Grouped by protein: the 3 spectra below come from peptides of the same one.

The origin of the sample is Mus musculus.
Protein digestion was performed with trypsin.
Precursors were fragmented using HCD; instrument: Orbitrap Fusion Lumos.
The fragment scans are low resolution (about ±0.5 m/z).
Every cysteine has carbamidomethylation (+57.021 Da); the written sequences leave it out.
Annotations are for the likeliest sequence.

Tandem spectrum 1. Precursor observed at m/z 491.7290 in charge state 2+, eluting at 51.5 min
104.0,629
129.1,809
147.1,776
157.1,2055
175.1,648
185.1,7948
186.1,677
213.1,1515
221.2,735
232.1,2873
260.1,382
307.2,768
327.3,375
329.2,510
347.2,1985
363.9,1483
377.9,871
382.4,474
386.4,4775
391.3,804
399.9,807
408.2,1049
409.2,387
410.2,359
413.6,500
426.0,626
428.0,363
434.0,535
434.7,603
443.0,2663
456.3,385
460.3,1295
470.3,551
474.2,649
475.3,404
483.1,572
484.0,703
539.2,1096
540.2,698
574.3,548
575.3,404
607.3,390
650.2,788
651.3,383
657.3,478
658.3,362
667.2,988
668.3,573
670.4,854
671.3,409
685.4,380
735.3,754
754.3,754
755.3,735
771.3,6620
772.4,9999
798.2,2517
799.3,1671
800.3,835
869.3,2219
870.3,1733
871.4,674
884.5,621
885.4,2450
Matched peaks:
y1 +K	147.1
y2 +C	307.2
y3 +T	408.2
y4 +M	539.2
y5 +Q	667.2
y6 +M	798.2
y6(2+)	399.9
y7 +A	869.3
b2 +IA	185.1
y1-18	129.1
y5-17	650.2
a2	157.1
imm(M)	104.0
y3 iso1	409.2
y5-17 iso1	651.3
y6 iso1	799.3
Possible sequences:
  IAMQMTCK (prob. 0.99)

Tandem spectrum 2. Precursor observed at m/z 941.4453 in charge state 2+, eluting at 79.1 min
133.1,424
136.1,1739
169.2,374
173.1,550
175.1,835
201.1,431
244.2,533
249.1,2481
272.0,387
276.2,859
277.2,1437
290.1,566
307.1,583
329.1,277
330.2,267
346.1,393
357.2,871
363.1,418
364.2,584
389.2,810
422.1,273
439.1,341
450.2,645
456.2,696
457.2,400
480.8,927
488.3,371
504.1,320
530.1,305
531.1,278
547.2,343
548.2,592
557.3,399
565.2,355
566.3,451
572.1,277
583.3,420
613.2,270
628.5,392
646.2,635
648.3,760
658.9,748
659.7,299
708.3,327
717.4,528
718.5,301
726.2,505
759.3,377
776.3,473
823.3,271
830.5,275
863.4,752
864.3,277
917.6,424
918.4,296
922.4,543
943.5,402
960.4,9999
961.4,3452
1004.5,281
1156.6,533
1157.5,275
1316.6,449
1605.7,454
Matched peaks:
y1 +R	175.1
y2 +T	276.2
y3 +L	389.2
y4 +V	488.3
y5 +C	648.3
y6 +Q	776.3
y7 +S	863.4
y8 +P	960.4
y8(2+)	480.8
y10 +PV	1156.6
y11 +C	1316.6
y11(2+)	658.9
y14 +SSD	1605.7
b2 +YL	277.2
b3 +S	364.2
b5 +SD	566.3
b6 +C	726.2
b7 +P	823.3
b8 +V	922.4
y6-17	759.3
y8-17	943.5
b3-18	346.1
b5-18	548.2
b6-18	708.3
a2	249.1
y7 iso1	864.3
y8 iso1	961.4
y10 iso1	1157.5
Possible sequences:
  YLSSDCPVPSQCVLTR (prob. 0.99)

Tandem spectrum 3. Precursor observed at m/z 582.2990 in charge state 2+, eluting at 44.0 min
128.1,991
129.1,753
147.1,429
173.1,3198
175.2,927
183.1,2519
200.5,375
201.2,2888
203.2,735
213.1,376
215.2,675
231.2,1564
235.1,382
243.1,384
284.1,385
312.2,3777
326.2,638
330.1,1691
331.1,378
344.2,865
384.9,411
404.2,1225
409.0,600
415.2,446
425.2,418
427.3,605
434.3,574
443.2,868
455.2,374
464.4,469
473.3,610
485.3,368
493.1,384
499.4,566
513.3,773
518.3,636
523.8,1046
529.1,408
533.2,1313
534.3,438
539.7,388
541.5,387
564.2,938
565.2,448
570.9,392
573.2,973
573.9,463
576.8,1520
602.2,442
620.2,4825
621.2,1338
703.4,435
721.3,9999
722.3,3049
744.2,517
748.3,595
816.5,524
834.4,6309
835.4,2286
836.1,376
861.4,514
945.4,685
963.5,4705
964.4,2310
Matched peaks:
y1 +R	175.2
y3 +TQ	404.2
y4 +E	533.2
y5 +S	620.2
y6 +T	721.3
y7 +L	834.4
y8 +E	963.5
b2 +VT	201.2
b3 +E	330.1
b4 +L	443.2
b8	861.4
y5-18	602.2
y7-18	816.5
y8-18	945.4
y9-18(2+)	523.8
b2-18	183.1
b3-18	312.2
b4-18	425.2
a2	173.1
a4	415.2
precursor-18(2+)	573.2
y4 iso1	534.3
y5 iso1	621.2
y6 iso1	722.3
y7 iso1	835.4
y8 iso1	964.4
Possible sequences:
  VTELTSETQR (prob. 0.99)

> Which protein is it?
Piwi-like protein 4 (Piwil4, Q8CGT6).

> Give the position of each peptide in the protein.
VTELTSETQR (167-176), YLSSDCPVPSQCVLTR (560-575), IAMQMTCK (590-597).

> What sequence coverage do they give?
Out of 848 residues, 34; that is 4%.